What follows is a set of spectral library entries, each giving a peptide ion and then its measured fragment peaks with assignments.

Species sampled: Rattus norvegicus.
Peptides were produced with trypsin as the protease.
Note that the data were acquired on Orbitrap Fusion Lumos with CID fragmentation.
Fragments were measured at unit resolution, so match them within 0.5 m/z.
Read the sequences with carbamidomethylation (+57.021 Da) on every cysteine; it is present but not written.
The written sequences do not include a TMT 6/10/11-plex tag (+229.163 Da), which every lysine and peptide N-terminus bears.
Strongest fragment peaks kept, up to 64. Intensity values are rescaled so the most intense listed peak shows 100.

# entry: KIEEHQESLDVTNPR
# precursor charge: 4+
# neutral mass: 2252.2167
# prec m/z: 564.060
mz	Height	annotation
272.24	7	y2
365.92	4
371.65	17
386.22	7	y3
399.34	5
408.65	47
415.33	17	b3^2
416.33	5
442.34	12	y8-H2O^2
445.93	7
451.65	100	y8^2 or b7^3
462.17	8
474.69	66
475.53	3
479.80	11	b4^2
480.66	74	b8^3
487.22	35	y4
488.24	6	y4+i
503.04	8
506.54	4
508.94	16
512.31	44
518.32	12
526.54	4
531.31	14
532.31	4
534.39	10
547.30	6
548.38	89	b5^2
550.16	5
550.98	21
555.25	29
556.77	96
558.01	3
571.03	5
580.24	7
586.32	30	y5
587.36	5
589.74	15	b11^3
596.34	13
612.40	9	b6^2
617.42	9
623.49	6
655.53	6
666.32	10
677.00	12	b7^2
699.87	3
701.34	57	y6
702.35	12	y6+i
703.60	4
711.35	8	b8-H2O^2
712.10	4
712.97	6	y12^2
720.47	11	b8^2
767.92	5	b9-H2O^2
814.43	17	y7
815.44	3	y7+i
834.55	17	b10^2
883.62	5
901.44	27	y8
902.45	9	y8+i
968.50	9
969.54	7
1030.51	10	y9
//
Confidence: very high, 99%